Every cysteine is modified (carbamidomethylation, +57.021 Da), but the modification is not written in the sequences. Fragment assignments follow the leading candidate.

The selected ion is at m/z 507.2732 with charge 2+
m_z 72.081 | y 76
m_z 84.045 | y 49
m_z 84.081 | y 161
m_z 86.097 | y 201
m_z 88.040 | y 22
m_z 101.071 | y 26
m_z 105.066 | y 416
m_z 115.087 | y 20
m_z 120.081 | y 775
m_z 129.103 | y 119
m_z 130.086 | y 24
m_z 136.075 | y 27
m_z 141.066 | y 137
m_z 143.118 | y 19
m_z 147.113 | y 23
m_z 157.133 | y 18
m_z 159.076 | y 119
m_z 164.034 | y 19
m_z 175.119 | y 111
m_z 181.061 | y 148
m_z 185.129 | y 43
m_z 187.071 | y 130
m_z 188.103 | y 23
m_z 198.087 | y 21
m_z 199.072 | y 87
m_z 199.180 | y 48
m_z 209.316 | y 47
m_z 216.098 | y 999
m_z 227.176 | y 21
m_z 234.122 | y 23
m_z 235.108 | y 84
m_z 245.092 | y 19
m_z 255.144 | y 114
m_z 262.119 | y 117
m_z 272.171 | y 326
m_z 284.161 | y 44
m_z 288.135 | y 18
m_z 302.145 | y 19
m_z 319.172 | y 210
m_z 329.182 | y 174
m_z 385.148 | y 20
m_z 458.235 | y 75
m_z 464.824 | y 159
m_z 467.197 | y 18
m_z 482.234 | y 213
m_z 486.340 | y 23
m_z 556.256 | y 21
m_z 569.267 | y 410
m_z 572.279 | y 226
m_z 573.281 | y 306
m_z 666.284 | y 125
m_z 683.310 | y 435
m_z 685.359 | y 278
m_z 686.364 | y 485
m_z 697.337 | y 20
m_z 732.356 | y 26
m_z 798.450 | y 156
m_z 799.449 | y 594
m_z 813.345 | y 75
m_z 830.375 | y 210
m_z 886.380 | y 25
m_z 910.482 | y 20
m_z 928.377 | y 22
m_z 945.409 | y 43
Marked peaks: y1 (175.12); y2 (272.17); y4 (458.24); y5 (572.28); y6 (685.36); y7 (798.45); b2 (216.10); b3 (329.18); y2-NH3 (255.14); b2-H2O (198.09); b2-NH3 (199.07); a2 (188.10); immonium E-H2O (84.05); immonium L/I (86.10); immonium Q (101.07)
Possible sequences:
1) SQILNGEPR: 99%
PTMs: none; Matched intensity: 32%; Cleavages seen: 6 of 8; Neutral mass: 1012.532 Da; Residues the ladder does not order: S1-Q2, G6-E7

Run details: Derived from Burkholderia sp. H5.7(2011). Experimental condition: strain: SRS-46; genome: SAMN08567954; material: cells; treatment: untreated (no uranium); dose: 0 µM uranium; time: 1 day; medium: 4 M medium with 0.04% yeast extract. The digesting enzyme was trypsin. Acquisition instrument: Q Exactive.